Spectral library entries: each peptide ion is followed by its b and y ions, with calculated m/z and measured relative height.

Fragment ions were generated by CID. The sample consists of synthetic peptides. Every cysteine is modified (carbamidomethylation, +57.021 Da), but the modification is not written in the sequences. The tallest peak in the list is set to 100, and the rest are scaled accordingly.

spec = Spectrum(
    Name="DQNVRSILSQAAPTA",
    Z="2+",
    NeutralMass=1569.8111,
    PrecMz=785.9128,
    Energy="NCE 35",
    peak_mz=[288.155, 358.136, 359.193, 430.230, 457.204, 557.814, 558.288, 571.302, 606.820, 607.349, 613.305, 642.339, 645.320, 664.370, 690.865, 700.337, 728.399, 741.389, 758.404, 813.421, 871.488, 926.505, 958.520, 1013.537, 1114.621, 1141.596, 1212.633, 1213.690, 1283.670],
    intensity=[32, 1, 12, 4, 2, 2, 6, 4, 8, 4, 6, 23, 24, 4, 15, 5, 13, 39, 12, 8, 4, 35, 3, 11, 2, 15, 25, 13, 100],
    ann=["y3", "b3", "y4", "y5", "b4", "y11++", "y6", "b10++", "b11++", "y12++", "b5", "b12++", "y7", "y13++", "b13++", "b6", "y14++", "b14++", "y8", "b7", "y9", "b8", "y10", "b9", "y11", "b10", "b11", "y12", "b12"]
)

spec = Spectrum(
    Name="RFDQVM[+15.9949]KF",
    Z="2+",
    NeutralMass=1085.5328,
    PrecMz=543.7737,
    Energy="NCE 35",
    peak_mz=[166.086, 294.181, 304.177, 334.675, 397.187, 419.204, 441.217, 461.234, 465.723, 547.262, 646.331, 668.344, 783.371, 793.366, 921.461],
    intensity=[14, 24, 11, 3, 16, 46, 8, 100, 8, 3, 11, 14, 5, 32, 22],
    ann=["y1", "y2", "b2", "y5++", "b6++", "b3", "y3", "b7++", "y7++", "b4", "b5", "y5", "y6", "b6", "b7"]
)

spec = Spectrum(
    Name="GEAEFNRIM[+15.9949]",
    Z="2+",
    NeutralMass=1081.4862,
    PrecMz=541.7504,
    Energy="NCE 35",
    peak_mz=[166.053, 187.071, 258.108, 279.137, 348.679, 387.151, 402.685, 413.200, 435.238, 448.718, 459.227, 513.240, 534.219, 549.281, 648.262, 696.350, 804.363, 825.392, 896.429, 917.448],
    intensity=[27, 18, 21, 38, 5, 32, 1, 4, 35, 90, 7, 3, 19, 51, 9, 100, 46, 30, 22, 94],
    ann=["y1", "b2", "b3", "y2", "y5++", "b4", "b7++", "y6++", "y3", "y7++", "b8++", "y8++", "b5", "y4", "b6", "y5", "b7", "y6", "y7", "b8"]
)

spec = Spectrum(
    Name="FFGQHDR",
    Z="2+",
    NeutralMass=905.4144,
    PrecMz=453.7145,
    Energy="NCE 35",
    peak_mz=[175.119, 290.146, 295.144, 306.646, 352.166, 380.180, 427.205, 480.224, 555.263, 612.285, 617.283, 732.310, 759.353],
    intensity=[8, 7, 15, 23, 3, 42, 20, 2, 14, 100, 4, 8, 7],
    ann=["y1", "y2", "b2", "y5++", "b3", "y6++", "y3", "b4", "y4", "y5", "b5", "b6", "y6"]
)

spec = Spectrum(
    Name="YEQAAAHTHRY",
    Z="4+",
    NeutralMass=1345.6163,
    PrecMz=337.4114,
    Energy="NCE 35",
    peak_mz=[238.124, 262.133, 285.812, 288.648, 293.113, 309.491, 352.177, 357.178, 389.188, 392.696, 395.192, 421.172, 428.215, 463.733, 475.241, 492.209, 563.246, 576.289],
    intensity=[2, 3, 10, 2, 9, 7, 7, 11, 41, 100, 6, 15, 47, 10, 4, 24, 1, 3],
    ann=["y3++", "y6+++", "y7+++", "y4++", "b2", "y8+++", "y9+++", "y5++", "b10+++", "y6++", "y10+++", "b3", "y7++", "y8++", "y3", "b4", "b5", "y4"]
)

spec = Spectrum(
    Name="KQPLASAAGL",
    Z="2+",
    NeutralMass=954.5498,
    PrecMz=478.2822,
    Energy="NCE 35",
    peak_mz=[189.123, 257.161, 260.160, 313.187, 331.198, 348.706, 354.214, 384.224, 412.735, 418.230, 467.298, 489.267, 538.335, 602.351, 625.367, 696.404, 699.404, 767.441, 824.462],
    intensity=[45, 26, 23, 2, 13, 9, 2, 23, 72, 89, 42, 26, 100, 2, 17, 51, 100, 100, 51],
    ann=["y2", "b2", "y3", "b6++", "y4", "b7++", "b3", "b8++", "b9++", "y5", "b4", "y6", "b5", "y7", "b6", "b7", "y8", "b8", "b9"]
)

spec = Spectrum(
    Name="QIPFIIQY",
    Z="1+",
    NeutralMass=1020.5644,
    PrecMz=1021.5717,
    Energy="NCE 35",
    peak_mz=[423.224, 486.271, 536.308, 599.355, 712.439, 780.429, 840.498],
    intensity=[3, 3, 1, 33, 22, 100, 20],
    ann=["y3", "b4", "y4", "b5", "b6", "y6", "b7"]
)

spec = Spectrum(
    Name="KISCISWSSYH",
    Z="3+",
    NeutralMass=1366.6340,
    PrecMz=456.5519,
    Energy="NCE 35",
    peak_mz=[156.077, 242.186, 245.128, 247.106, 301.670, 319.140, 329.218, 340.145, 345.186, 383.661, 406.172, 438.226, 440.203, 481.742, 489.249, 493.204, 520.219, 525.258, 563.735, 602.333, 606.790, 620.277, 679.283, 689.365, 766.315, 875.444],
    intensity=[9, 12, 1, 8, 15, 5, 3, 37, 100, 31, 30, 76, 9, 15, 32, 98, 3, 5, 6, 55, 4, 12, 86, 35, 34, 5],
    ann=["y1", "b2", "b4++", "y4++", "b5++", "y2", "b3", "y5++", "b6++", "y6++", "y3", "b7++", "y7++", "b8++", "b4", "y4", "y8++", "b9++", "y9++", "b5", "b10++", "y10++", "y5", "b6", "y6", "b7"]
)

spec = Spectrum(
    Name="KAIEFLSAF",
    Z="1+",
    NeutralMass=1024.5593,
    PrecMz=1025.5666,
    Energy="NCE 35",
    peak_mz=[313.223, 442.266, 584.308, 589.334, 702.419, 713.350, 789.451, 860.488],
    intensity=[1, 4, 2, 10, 39, 2, 30, 100],
    ann=["b3", "b4", "y5", "b5", "b6", "y6", "b7", "b8"]
)